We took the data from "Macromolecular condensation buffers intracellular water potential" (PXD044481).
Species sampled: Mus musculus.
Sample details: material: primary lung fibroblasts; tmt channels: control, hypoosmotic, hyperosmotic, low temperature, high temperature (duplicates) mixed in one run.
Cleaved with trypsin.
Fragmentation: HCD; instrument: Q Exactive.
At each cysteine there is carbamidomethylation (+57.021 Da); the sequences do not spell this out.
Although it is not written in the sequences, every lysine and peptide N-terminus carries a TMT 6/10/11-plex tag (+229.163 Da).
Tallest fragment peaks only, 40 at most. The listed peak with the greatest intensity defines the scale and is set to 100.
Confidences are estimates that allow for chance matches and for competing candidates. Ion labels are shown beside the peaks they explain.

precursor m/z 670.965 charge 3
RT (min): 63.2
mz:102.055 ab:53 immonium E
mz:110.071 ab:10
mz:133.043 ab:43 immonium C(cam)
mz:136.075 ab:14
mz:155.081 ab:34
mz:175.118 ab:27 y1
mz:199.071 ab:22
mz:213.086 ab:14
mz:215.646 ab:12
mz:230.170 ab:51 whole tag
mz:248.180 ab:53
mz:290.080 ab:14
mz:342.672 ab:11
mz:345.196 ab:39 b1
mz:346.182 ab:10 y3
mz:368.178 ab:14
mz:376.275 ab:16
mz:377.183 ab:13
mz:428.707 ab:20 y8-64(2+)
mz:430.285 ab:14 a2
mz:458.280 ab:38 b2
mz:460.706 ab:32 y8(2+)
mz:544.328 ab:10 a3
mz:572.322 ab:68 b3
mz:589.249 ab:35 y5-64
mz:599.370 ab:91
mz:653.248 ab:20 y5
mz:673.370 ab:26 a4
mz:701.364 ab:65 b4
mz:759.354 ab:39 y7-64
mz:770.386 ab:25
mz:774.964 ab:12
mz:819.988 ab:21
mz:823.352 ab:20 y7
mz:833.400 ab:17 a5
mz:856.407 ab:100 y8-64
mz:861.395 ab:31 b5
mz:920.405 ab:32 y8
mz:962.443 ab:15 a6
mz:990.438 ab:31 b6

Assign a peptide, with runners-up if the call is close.
DINECETPGICM[+15.9949]NGR - 0.99

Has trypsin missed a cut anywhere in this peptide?
No missed cleavages.

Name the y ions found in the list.
y1, y3, y5, y7 and y8.